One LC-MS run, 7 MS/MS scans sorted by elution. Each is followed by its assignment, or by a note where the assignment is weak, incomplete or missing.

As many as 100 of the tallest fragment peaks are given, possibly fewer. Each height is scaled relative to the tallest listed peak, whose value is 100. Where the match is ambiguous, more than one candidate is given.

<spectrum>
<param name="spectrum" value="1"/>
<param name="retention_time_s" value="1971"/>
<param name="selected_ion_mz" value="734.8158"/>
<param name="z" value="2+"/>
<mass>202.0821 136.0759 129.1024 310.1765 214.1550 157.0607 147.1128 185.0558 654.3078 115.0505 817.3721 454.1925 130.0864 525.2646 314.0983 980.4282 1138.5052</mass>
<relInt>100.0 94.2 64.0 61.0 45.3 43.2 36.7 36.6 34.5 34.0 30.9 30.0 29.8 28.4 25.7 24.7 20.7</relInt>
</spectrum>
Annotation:
- 147.1128: y1 +K
- 310.1765: y2 +Y
- 525.2646: y4 +SQ
- 654.3078: y5 +E
- 817.3721: y6 +Y
- 980.4282: y7 +Y
- 1138.5052: y9 +GT
- 202.0821: b2 +SN
- 129.1024: y1-H2O
- 130.0864: y1-NH3
- 185.0558: b2-NH3
- 314.0983: b3-NH3
- 136.0759: Y immonium
Plausible peptides:
1) SNEGTYYESQYK	0.99
Mass error: +1.1 ppm
Matched intensity: 79%
From protein: Ceruloplasmin (CP, F6PQ46)

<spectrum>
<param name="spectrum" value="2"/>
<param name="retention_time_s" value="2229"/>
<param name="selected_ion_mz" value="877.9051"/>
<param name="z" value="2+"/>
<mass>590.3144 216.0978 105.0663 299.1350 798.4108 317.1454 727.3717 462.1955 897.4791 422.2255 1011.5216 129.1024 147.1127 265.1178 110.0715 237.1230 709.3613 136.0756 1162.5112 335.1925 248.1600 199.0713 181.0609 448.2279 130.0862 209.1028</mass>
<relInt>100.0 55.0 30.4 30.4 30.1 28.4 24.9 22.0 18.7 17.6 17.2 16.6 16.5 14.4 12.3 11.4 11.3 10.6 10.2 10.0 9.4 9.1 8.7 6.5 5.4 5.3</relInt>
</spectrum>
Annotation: no assignments
Plausible peptides: no confident match

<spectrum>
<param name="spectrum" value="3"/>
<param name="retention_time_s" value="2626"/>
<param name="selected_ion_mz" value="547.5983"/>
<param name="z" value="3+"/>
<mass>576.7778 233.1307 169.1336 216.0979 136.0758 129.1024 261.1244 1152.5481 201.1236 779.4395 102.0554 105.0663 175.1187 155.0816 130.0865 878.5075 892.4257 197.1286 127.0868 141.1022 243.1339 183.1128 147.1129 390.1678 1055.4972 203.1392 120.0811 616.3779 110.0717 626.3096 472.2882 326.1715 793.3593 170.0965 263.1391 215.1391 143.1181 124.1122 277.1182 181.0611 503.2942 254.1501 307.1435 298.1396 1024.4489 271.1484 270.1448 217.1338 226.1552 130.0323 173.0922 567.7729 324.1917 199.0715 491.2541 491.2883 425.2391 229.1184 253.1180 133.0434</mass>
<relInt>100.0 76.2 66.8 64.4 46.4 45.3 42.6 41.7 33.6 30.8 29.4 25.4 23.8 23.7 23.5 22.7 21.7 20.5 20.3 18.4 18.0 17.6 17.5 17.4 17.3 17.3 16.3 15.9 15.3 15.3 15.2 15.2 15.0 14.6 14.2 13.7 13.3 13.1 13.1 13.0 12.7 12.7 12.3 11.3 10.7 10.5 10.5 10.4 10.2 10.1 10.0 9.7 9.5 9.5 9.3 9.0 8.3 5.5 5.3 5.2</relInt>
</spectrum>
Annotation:
- 147.1129: y1 +K
- 307.1435: y2 +C[Carbamidomethyl]
- 793.3593: y6
- 892.4257: y7 +V
- 1055.4972: y8 +Y
- 1152.5481: y9 +P
- 576.7778: y9++
- 626.3096: y10++ +V
- 261.1244: b2 +M[Oxidation]L
- 390.1678: b3 +E
- 129.1024: y1-H2O
- 130.0865: y1-NH3
- 567.7729: y9-H2O++
- 197.1286: b2-CH4SO
- 326.1715: b3-CH4SO
- 425.2391: b4-CH4SO
- 233.1307: a2
- 102.0554: E immonium
- 133.0434: C(cam) immonium
- 136.0758: Y immonium
Plausible peptides:
1) M[Oxidation]LEVPYVDRNTC[Carbamidomethyl]K	0.99
Mass error: +2.0 ppm
Matched intensity: 45%
From protein: Coagulation factor X (F10, F6TDH5)

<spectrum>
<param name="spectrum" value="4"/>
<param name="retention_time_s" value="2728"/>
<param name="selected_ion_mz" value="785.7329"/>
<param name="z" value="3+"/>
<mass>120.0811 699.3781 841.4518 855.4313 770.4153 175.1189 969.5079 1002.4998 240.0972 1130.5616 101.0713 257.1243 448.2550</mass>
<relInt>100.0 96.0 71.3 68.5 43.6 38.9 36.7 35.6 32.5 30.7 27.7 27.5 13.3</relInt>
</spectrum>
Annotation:
- 175.1189: y1 +R
- 699.3781: y7
- 770.4153: y8 +A
- 841.4518: y9 +A
- 969.5079: y10 +Q
- 855.4313: b8
- 1002.4998: b9 +F
- 1130.5616: b10 +Q
- 257.1243: int. QQ
- 101.0713: Q immonium
- 120.0811: F immonium
Plausible peptides:
1) ALRDQAEAFQQQQAAPVEGAAR	0.90
Mass error: +1.8 ppm
Matched intensity: 93%
From protein: Spectrin alpha, erythrocytic 1 (SPTA1, F6ZK25)

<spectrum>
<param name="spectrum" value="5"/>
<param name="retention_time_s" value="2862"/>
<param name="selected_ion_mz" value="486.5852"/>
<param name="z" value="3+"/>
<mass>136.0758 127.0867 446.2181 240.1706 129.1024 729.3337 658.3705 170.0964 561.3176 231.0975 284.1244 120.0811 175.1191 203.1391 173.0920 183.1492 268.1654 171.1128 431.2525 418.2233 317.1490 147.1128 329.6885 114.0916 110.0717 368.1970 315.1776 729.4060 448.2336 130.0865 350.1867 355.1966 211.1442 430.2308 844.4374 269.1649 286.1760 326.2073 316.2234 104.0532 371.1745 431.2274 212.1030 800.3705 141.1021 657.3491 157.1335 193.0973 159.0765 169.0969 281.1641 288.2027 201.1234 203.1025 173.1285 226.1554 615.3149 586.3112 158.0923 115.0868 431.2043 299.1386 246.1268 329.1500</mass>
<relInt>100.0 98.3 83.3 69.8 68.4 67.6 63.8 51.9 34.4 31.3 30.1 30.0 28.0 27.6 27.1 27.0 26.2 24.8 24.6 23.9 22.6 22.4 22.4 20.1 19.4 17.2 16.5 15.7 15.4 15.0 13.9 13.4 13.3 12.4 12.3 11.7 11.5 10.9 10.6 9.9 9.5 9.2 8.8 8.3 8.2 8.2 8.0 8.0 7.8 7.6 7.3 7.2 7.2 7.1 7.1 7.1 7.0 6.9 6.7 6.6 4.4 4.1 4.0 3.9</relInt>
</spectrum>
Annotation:
- 175.1191: y1 +R
- 288.2027: y2 +L
- 448.2336: y3 +C[Carbamidomethyl]
- 561.3176: y4 +L
- 281.1641: y4++
- 658.3705: y5 +P
- 329.6885: y5++
- 729.4060: y6 +A
- 844.4374: y7 +D
- 315.1776: b3 +RSA
- 158.0923: b3++
- 446.2181: b4 +M
- 729.3337: b7 +PAD
- 800.3705: b8 +A
- 431.2043: y3-NH3
- 418.2233: a4
- 284.1244: int. PAD
- 371.1745: int. PLC[Carbamidomethyl]
- 104.0532: M immonium
Plausible peptides:
1) RSAMPADAPLC[Carbamidomethyl]LR	0.99
Mass error: +4.0 ppm
Matched intensity: 33%
From protein: Fibromodulin (FMOD, A2Q126)

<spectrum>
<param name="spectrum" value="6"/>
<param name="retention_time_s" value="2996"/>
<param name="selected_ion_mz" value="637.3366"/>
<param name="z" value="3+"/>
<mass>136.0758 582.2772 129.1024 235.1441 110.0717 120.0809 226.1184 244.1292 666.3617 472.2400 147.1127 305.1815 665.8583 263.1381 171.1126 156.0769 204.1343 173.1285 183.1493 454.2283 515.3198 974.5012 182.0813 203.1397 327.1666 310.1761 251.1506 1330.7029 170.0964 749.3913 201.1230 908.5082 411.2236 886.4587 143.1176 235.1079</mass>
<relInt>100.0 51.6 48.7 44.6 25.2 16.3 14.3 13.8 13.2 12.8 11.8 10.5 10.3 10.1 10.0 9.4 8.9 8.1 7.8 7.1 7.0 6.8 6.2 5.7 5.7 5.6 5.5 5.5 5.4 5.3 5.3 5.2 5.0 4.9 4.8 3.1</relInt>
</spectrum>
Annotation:
- 147.1127: y1 +K
- 204.1343: y2 +G
- 305.1815: y3 +T
- 515.3198: y5 +PL
- 886.4587: y9
- 1330.7029: y13
- 665.8583: y13++
- 263.1381: b2 +YV
- 129.1024: y1-H2O
- 201.1230: y4-NH3++
- 235.1441: a2
- 143.1176: int. VA-CO
- 171.1126: int. VA
- 226.1184: int. QP
- 251.1506: int. HI
- 454.2283: int. DQPL
- 110.0717: H immonium
- 136.0758: Y immonium
- 666.3617: y13++ iso1
Plausible peptides:
1) YVAVM[Oxidation]PPHIAGDQPLTGK	0.90
Mass error: +5.9 ppm
Matched intensity: 67%
From protein: Biliverdin reductase B (BLVRB, F7D2D9)

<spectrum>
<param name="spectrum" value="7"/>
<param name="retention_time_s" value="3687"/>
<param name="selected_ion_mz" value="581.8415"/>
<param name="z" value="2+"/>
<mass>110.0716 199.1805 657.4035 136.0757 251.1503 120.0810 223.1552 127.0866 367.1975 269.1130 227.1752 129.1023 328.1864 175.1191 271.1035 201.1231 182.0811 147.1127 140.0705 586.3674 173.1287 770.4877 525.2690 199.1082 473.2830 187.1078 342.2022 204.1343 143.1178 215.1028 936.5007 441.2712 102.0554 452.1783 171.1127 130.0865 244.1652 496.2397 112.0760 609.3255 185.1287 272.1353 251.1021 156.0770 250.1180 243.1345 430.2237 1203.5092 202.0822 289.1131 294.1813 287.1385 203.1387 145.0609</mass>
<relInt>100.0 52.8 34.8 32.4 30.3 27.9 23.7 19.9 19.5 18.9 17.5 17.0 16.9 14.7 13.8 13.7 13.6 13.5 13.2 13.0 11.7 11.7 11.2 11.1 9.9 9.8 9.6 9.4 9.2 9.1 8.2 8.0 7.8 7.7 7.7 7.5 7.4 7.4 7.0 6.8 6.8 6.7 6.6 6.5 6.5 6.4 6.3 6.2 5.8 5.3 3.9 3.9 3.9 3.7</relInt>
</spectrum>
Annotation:
- 147.1127: y1 +K
- 204.1343: y2 +G
- 367.1975: y3 +Y
- 496.2397: y4 +E
- 609.3255: y5 +L
- 936.5007: y8 +DVI
- 227.1752: b2 +LI
- 342.2022: b3 +D
- 441.2712: b4 +V
- 129.1023: y1-H2O
- 130.0865: y1-NH3
- 187.1078: y2-NH3
- 199.1805: a2
- 328.1864: int. IDV
- 102.0554: E immonium
- 136.0757: Y immonium
Plausible peptides:
1) LIDVILEYGK	0.99
Mass error: +3.4 ppm
Matched intensity: 32%
From protein: Apolipoprotein B (APOB, A0A3Q2HRX3)

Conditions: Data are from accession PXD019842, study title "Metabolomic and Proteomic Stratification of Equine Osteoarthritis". The analysed material came from Equus caballus. Conditions of this sample: material: synovial fluid; extract: ProteoMiner depleted. Peptides were generated by digestion with trypsin. Spectra were acquired on Q Exactive.